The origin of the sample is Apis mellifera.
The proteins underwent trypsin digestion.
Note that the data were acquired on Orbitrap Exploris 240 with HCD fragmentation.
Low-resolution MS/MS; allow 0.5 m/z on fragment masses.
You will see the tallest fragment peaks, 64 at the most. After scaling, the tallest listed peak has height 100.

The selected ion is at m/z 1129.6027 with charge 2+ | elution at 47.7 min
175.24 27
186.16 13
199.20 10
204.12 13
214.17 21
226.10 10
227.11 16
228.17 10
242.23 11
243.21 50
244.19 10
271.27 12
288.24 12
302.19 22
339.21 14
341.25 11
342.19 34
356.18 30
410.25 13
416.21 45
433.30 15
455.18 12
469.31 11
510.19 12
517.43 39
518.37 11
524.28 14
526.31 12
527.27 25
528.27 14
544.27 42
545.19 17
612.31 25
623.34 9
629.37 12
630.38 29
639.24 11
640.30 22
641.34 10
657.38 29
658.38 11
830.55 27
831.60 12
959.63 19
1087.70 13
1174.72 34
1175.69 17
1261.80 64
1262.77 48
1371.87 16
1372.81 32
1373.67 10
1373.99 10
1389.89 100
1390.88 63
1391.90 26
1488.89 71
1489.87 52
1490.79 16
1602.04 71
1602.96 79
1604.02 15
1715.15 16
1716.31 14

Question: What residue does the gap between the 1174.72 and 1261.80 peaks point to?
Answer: Difference 87.08, in line with serine (S) (residue mass 87.03).

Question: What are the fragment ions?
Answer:
ion	m/z
y1 +R	175.24
y2 +L	288.24
y5 +TGA	517.43
y6 +I	630.38
y8 +SL	830.55
y9 +E	959.63
y10 +Q	1087.70
y11 +S	1174.72
y12 +S	1261.80
y13 +Q	1389.89
y14 +V	1488.89
y15 +L	1602.04
y16 +I	1715.15
b3 +SDV	302.19
b4 +N	416.21
b5 +Q	544.27
b6 +I	657.38
y2-17	271.27
y3-18	341.25
y13-18	1371.87
y13-17	1372.81
b5-18	526.31
b5-17	527.27
b6-17	640.30
a6	629.37
y5+i	518.37
b5+i	545.19
b6-17+i	641.34
b6+i	658.38
y8+i	831.60
y11+i	1175.69
y12+i	1262.77
y13-17+i	1373.67
y13+i	1390.88
y14+i	1489.87
y15+i	1602.96
y16+i	1716.31

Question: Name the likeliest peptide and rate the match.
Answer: SDVNQILVQSSQESLITGALR
Reliability: almost certain

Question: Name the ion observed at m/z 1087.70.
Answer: The peak at m/z 1087.70 is y10: the last 10 residues (QESLITGALR), charge 1+.

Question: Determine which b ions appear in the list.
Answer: b3, b4, b5 and b6.

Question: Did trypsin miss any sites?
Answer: No missed cleavages.